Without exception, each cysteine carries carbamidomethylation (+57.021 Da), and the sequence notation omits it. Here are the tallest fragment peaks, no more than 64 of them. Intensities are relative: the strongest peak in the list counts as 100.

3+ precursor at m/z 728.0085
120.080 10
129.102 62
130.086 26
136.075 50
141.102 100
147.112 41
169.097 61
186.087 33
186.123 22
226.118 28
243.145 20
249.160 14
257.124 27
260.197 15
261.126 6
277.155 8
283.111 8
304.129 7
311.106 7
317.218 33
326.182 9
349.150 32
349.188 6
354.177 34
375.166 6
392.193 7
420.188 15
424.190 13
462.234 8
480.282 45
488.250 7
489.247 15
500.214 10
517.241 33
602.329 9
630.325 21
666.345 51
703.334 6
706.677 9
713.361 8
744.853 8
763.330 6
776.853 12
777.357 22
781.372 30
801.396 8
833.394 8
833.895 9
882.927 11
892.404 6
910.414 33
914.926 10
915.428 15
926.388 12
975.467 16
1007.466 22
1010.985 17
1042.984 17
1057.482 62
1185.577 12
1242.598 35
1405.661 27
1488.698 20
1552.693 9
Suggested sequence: PAGQYIM(ox)YGKFEDGEYGIK
ID confidence: almost certain, 99%
Also possible: n/a
Mods: oxidation on M7 | Chemical formula: C100H144N22O31S | Calculated monoisotopic mass: 2181.0089 Da | Precursor mass error: -2.4 ppm | Share of listed intensity explained: 95% | Bonds covered: 17 of 18 | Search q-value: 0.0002 | Peptide ends: one end was not made by the enzyme
Fragment ions: 120.080 [imm. F], 129.102 [y1-18], 130.086 [y1-17], 136.075 [imm. Y], 141.102 [a2], 147.112 [y1], 169.097 [b2], 186.087 [GQ internal], 186.123 [GK internal], 226.118 [b3], 249.160 [YI-28 internal], 257.124 [AGQ internal], 260.197 [y2], 261.126 [IM(ox) internal], 277.155 [YI internal], 283.111 [M(ox)Y-28 internal], 311.106 [M(ox)Y internal], 317.218 [y3], 326.182 [a4], 349.150 [GQY internal], 349.188 [YGK internal], 354.177 [b4], 420.188 [AGQY internal], 424.190 [YIM(ox) internal], 462.234 [GQYI internal], 480.282 [y4], 489.247 [a5], 500.214 [b5-17], 517.241 [b5], 602.329 [a6], 630.325 [b6], 666.345 [y6], 703.334 [y12^2+], 706.677 [prec-64^3+], 713.361 [b7-64], 744.853 [y13-64^2+], 776.853 [y13^2+], 777.357 [b7], 781.372 [y7], 801.396 [y14-64^2+], 833.394 [y14^2+], 833.895 [y14^2+ M+1], 882.927 [y15-64^2+], 892.404 [y8-18], 910.414 [y8], 914.926 [y15^2+], 915.428 [y15^2+ M+1], 975.467 [y17-64^2+], 1007.466 [y17^2+], 1010.985 [y18-64^2+], 1042.984 [y18^2+], 1057.482 [y9], 1185.577 [y10], 1242.598 [y11], 1405.661 [y12], 1488.698 [y13-64], 1552.693 [y13]

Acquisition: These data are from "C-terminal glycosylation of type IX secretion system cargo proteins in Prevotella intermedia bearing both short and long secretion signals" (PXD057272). organism=Prevotella intermedia ATCC 25611 = DSM 20706. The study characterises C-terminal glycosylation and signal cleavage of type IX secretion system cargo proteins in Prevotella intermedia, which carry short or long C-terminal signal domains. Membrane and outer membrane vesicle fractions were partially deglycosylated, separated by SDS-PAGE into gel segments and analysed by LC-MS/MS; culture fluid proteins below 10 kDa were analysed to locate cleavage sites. Experimental condition: strain: ATCC 25611; medium: brain-heart infusion and tryptic soy broth with hemin, vitamin K and cysteine; time: 24 h growth. The proteins underwent trypsin digestion. Source instrument: Orbitrap Fusion Lumos.